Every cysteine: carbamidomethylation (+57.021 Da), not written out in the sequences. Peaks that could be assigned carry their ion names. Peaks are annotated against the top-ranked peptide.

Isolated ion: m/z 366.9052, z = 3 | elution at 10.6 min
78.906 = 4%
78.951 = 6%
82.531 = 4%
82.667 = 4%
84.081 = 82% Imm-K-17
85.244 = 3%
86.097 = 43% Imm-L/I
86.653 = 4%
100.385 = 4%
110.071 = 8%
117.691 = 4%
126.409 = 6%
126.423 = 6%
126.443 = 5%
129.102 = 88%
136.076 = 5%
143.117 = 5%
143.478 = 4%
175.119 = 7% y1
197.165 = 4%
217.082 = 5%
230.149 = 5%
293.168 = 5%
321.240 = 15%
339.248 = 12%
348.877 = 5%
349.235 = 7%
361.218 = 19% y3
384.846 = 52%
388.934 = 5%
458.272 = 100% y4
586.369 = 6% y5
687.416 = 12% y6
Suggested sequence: KLGITKPSVR
Match confidence: 99%
Elemental formula: C49H91N15O13; Precursor error: +1.5 ppm; Matched intensity: 49%; Bonds covered: 5 of 9; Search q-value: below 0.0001; Protein: 3'(2'),5'-bisphosphate nucleotidase (SMACR_00652, A0A8S8ZY43); Residues: 331-340; Protein's organism: Sordaria macrospora; Order not fixed by the main ion series: K1-I4, S8-V9

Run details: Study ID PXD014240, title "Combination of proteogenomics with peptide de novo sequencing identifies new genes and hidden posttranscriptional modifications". The sample comes from Sordaria macrospora. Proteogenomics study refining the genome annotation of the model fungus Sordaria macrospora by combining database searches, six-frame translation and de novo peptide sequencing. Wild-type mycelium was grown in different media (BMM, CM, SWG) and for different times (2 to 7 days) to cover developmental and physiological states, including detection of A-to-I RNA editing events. Conditions of this sample: strain: R19027 (wild type); genotype: wild type; genome: PRJNA391581; material: mycelium; time: 7 days; medium: BMM liquid medium; method: trypsin digestion, pH 8. The peptides result from digestion with trypsin.